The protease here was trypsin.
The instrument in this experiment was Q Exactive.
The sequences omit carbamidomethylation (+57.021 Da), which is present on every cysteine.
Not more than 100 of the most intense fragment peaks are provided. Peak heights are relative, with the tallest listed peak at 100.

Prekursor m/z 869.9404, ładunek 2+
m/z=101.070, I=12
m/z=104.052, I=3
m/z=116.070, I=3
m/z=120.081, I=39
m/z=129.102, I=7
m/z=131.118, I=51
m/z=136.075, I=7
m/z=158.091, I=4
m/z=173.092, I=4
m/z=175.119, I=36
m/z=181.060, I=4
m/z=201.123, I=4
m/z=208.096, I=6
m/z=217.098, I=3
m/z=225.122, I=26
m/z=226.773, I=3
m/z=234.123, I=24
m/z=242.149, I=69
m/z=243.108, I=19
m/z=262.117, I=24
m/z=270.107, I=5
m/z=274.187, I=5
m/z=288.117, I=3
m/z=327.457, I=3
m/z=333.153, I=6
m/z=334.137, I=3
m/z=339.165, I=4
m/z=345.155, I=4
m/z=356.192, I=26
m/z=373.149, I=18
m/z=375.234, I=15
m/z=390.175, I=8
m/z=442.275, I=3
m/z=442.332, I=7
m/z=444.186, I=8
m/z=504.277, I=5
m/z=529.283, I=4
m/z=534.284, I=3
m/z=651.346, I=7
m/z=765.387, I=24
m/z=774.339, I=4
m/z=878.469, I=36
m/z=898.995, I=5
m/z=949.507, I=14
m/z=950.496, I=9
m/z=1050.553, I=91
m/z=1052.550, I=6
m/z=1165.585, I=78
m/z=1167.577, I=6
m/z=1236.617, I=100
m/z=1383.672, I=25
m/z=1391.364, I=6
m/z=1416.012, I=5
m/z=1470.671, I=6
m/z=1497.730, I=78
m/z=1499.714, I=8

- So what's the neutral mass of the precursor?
  It is 1737.866 Da, since (m/z − 1.00728) × 2 gives that value.

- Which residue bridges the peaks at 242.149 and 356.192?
  Taking the difference yields 114.043, in agreement with asparagine (N), residue mass 114.043.

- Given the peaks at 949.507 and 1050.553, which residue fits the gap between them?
  Peak-to-peak difference 101.046; matches threonine (T), residue mass 101.048.

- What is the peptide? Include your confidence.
  IQNFADTALNFETVR [very high, 99%]

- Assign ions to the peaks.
  y1+ 175.119, y2+ 274.187, y3+ 375.234, y4+ 504.277, y5+ 651.346, y6+ 765.387, y7+ 878.469, y8+ 949.507, y9+ 1050.553, y10+ 1165.585, y11+ 1236.617, y13+ 1497.730, b2+ 242.149, b3+ 356.192, y1-NH3+ 158.091, b2-NH3+ 225.122, b3-NH3+ 339.165, internal TA 173.092, internal TV 201.123, internal NF-CO 234.123, internal QN 243.108, internal NF 262.117, internal ADT-H2O 270.107, internal ADT 288.117, internal NFA 333.153, internal FAD 334.137, internal QNF 390.175, immonium Q 101.070, immonium F 120.081

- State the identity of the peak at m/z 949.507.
  m/z 949.507, ion y8+, the last 8 residues (ALNFETVR), charge 1+.

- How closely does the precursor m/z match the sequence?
  Theory gives m/z 869.9416; the error is then -1.4 ppm.

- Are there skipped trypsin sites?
  There are none.